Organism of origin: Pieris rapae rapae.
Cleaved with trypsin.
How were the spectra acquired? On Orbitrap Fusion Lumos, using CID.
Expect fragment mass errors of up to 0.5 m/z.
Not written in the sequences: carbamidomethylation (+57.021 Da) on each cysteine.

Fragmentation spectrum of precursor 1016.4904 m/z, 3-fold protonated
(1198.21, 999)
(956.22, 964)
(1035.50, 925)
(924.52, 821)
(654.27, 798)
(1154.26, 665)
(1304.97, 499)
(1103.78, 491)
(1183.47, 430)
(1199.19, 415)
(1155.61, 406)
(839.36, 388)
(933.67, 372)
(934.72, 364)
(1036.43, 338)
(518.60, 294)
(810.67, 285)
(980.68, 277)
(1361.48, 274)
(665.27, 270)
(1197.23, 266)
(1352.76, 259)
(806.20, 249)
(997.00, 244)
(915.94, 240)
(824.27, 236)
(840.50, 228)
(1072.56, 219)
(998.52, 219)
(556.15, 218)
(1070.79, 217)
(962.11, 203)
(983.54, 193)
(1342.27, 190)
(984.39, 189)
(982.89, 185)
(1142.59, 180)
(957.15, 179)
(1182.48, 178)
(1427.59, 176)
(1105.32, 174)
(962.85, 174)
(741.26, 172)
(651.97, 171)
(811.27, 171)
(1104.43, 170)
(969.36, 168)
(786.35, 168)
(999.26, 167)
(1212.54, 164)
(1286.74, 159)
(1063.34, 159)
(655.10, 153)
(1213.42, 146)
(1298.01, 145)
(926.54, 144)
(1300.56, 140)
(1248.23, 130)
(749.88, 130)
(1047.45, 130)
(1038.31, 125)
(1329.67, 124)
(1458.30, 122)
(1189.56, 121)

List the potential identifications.
#1 [Acetyl]-ANVLDVSTDDNLQYQFFPVSSGSVQFK (99%)

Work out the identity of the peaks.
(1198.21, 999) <none>
(956.22, 964) <none>
(1035.50, 925) <y10>
(924.52, 821) <b16-H2O^2>
(654.27, 798) <b6>
(1154.26, 665) <y20^2>
(1304.97, 499) <none>
(1103.78, 491) <y19^2>
(1183.47, 430) <none>
(1199.19, 415) <none>
(1155.61, 406) <none>
(839.36, 388) <y8>
(933.67, 372) <b16^2>
(934.72, 364) <none>
(1036.43, 338) <y10 M+1>
(518.60, 294) <none>
(810.67, 285) <none>
(980.68, 277) <none>
(1361.48, 274) <y24^2>
(665.27, 270) <y6>
(1197.23, 266) <none>
(1352.76, 259) <none>
(806.20, 249) <none>
(997.00, 244) <none>
(915.94, 240) <none>
(824.27, 236) <b8-H2O>
(840.50, 228) <y8 M+1>
(1072.56, 219) <b10>
(998.52, 219) <none>
(556.15, 218) <none>
(1070.79, 217) <none>
(962.11, 203) <none>
(983.54, 193) <none>
(1342.27, 190) <none>
(984.39, 189) <none>
(982.89, 185) <none>
(1142.59, 180) <none>
(957.15, 179) <none>
(1182.48, 178) <y11>
(1427.59, 176) <b13>
(1105.32, 174) <b19^2>
(962.85, 174) <none>
(741.26, 172) <b7>
(651.97, 171) <none>
(811.27, 171) <y14^2>
(1104.43, 170) <none>
(969.36, 168) <none>
(786.35, 168) <none>
(999.26, 167) <none>
(1212.54, 164) <none>
(1286.74, 159) <none>
(1063.34, 159) <none>
(655.10, 153) <b6 M+1>
(1213.42, 146) <none>
(1298.01, 145) <none>
(926.54, 144) <none>
(1300.56, 140) <none>
(1248.23, 130) <none>
(749.88, 130) <none>
(1047.45, 130) <none>
(1038.31, 125) <none>
(1329.67, 124) <y12>
(1458.30, 122) <none>
(1189.56, 121) <none>

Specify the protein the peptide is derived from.
Farnesoic acid O-methyl transferase domain-containing protein (PIBRA_LOCUS5764, A0A9P0THP6, Pieris brassicae), residues 2 to 28 (not unique: other genes encoding it, 1).

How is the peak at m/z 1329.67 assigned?
What appears at m/z 1329.67 is y12, namely the last 12 residues (FFPVSSGSVQFK), charge 1+.

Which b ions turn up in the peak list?
b6, b7, b10, b13, b16 and b19.

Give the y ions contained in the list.
y6, y8, y10, y11, y12, y14, y19, y20 and y24.